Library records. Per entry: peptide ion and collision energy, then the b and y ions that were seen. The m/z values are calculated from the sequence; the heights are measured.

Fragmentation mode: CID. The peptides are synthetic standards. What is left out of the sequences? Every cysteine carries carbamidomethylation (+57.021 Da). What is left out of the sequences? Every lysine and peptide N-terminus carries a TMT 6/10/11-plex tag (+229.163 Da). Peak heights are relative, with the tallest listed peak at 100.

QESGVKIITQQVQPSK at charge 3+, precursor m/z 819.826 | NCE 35
358.23  4 = b1
376.28  11 = y1
463.31  6 = y2
487.27  7 = b2
544.33  23 = b6^2+
560.36  70 = y3
574.30  3 = b3
600.87  26 = b7^2+
631.32  2 = b4
657.41  42 = b8^2+
685.91  8 = y10^2+
688.42  18 = y4
707.94  20 = b9^2+
730.39  5 = b5
771.97  31 = b10^2+
787.49  30 = y5
836.00  74 = b11^2+
864.54  6 = y11^2+
885.53  71 = b12^2+
914.08  1 = y12^2+
915.55  10 = y6
942.59  5 = y13^2+
949.56  100 = b13^2+
986.10  11 = y14^2+
1041.60  5 = b15^2+
1043.60  6 = y7
1050.63  11 = y15^2+
1087.65  2 = b6
1144.65  14 = y8
1200.74  3 = b7
1257.74  4 = y9
1313.82  5 = b8
1370.82  2 = y10
1414.87  1 = b9
1542.93  1 = b10

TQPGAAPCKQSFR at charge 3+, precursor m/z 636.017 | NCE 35
269.14  1 = y4^2+
322.19  3 = y2
331.22  22 = b1
409.22  4 = y3
447.77  7 = y5^2+
459.28  55 = b2
527.79  4 = y6^2+
537.28  8 = y4
556.33  4 = b3
576.31  67 = y7^2+
611.83  17 = y8^2+
613.35  41 = b4
647.35  7 = y9^2+
675.86  10 = y10^2+
684.39  32 = b5
685.39  21 = b9^2+
724.39  100 = y11^2+
749.42  16 = b10^2+
755.42  42 = b6
788.42  25 = y12^2+
792.93  8 = b11^2+
852.48  12 = b7
866.47  43 = b12^2+
894.54  2 = y5
1012.51  1 = b8
1054.57  2 = y6
1151.62  20 = y7
1222.66  3 = y8
1293.69  3 = y9
1350.71  2 = y10
1447.77  5 = y11

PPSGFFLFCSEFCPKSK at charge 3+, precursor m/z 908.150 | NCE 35
376.28  40 = y1
410.79  3 = y3^2+
424.28  2 = b2
459.31  29 = y4^2+
463.31  10 = y2
511.31  5 = b3
539.33  16 = y5^2+
568.33  6 = b4
612.86  22 = y6^2+
677.38  3 = y7^2+
715.40  10 = b5
720.90  8 = y8^2+
800.92  8 = y9^2+
820.57  7 = y3
862.47  27 = b6
874.45  15 = y10^2+
917.62  44 = y4
930.99  7 = y11^2+
975.55  32 = b7
1004.53  10 = y12^2+
1077.65  34 = y5
1106.57  14 = y14^2+
1122.62  17 = b8
1130.57  20 = b15^2+
1150.09  12 = y15^2+
1174.09  17 = b16^2+
1198.61  35 = y16^2+
1224.72  18 = y6
1282.65  100 = b9
1353.76  6 = y7
1369.68  2 = b10
1440.79  18 = y8
1498.72  15 = b11
1600.82  6 = y9
1645.79  12 = b12
1747.89  5 = y10
1805.82  9 = b13
1860.98  2 = y11

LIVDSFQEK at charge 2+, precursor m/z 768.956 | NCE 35
343.25  36 = b1
376.28  48 = y1
456.34  50 = b2
491.76  5 = y6^2+
505.32  13 = y2
541.29  6 = y7^2+
555.41  31 = b3
597.83  4 = y8^2+
633.38  11 = y3
670.43  100 = b4
757.47  6 = b5
780.45  8 = y4
867.48  90 = y5
904.53  7 = b6
982.50  44 = y6
1032.59  10 = b7
1081.57  63 = y7
1161.64  26 = b8
1194.66  19 = y8

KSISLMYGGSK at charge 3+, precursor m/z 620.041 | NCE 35
294.22  1 = b1^2+
337.73  6 = b2^2+
370.71  2 = y5^2+
376.28  16 = y1
394.28  10 = b3^2+
437.79  28 = b4^2+
463.31  5 = y2
492.77  2 = y7^2+
494.33  67 = b5^2+
520.33  17 = y3
536.29  1 = y8^2+
559.85  100 = b6^2+
577.35  53 = y4
587.43  15 = b1
592.83  8 = y9^2+
636.35  2 = y10^2+
641.39  42 = b7^2+
669.90  32 = b8^2+
674.46  2 = b2
698.41  10 = b9^2+
740.41  34 = y5
741.92  31 = b10^2+
787.54  3 = b3
871.45  13 = y6
874.58  2 = b4
984.54  2 = y7
987.66  4 = b5
1071.57  4 = y8
1118.70  4 = b6

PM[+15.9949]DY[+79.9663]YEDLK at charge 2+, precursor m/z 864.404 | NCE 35
376.28  5 = y1
489.36  24 = y2
589.29  9 = b3
604.39  3 = y3
733.43  1 = y4
832.32  100 = b4
896.49  1 = y5
1124.42  2 = b6
1139.52  13 = y6
1239.45  15 = b7
1254.55  2 = y7
1352.53  3 = b8

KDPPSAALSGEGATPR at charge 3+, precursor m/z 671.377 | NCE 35
294.22  2 = b1^2+
315.66  8 = y6^2+
351.73  100 = b2^2+
501.28  3 = y5
527.82  2 = b6^2+
563.34  4 = b7^2+
619.88  4 = b8^2+
655.84  5 = y14^2+
663.40  1 = b9^2+
687.34  2 = y7
702.46  6 = b2
756.43  3 = b11^2+
774.37  4 = y8
870.98  1 = b14^2+
887.46  1 = y9
1310.67  30 = y14

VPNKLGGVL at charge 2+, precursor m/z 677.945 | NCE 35
231.17  3 = y2
329.24  42 = b1
426.29  1 = b2
449.30  5 = b4^2+
505.84  17 = b5^2+
513.83  12 = y8^2+
534.35  10 = b6^2+
540.33  2 = b3
562.86  26 = b7^2+
612.40  32 = b8^2+
815.56  3 = y6
897.59  1 = b4
929.60  1 = y7
1010.68  2 = b5
1026.65  100 = y8

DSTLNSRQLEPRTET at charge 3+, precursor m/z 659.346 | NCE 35
253.63  2 = y4^2+
345.20  6 = b1
432.23  2 = b2
502.27  19 = b7^2+
506.26  1 = y4
533.28  6 = b3
565.30  2 = y9^2+
566.30  9 = b8^2+
603.31  82 = y5
608.82  11 = y10^2+
622.84  13 = b9^2+
646.36  7 = b4
665.84  4 = y11^2+
687.36  100 = b10^2+
722.38  1 = y12^2+
732.35  4 = y6
735.89  2 = b11^2+
760.40  7 = b5
772.90  1 = y13^2+
816.42  16 = y14^2+
845.44  5 = y7
847.44  5 = b6
864.47  2 = b13^2+
973.49  5 = y8
1216.63  2 = y10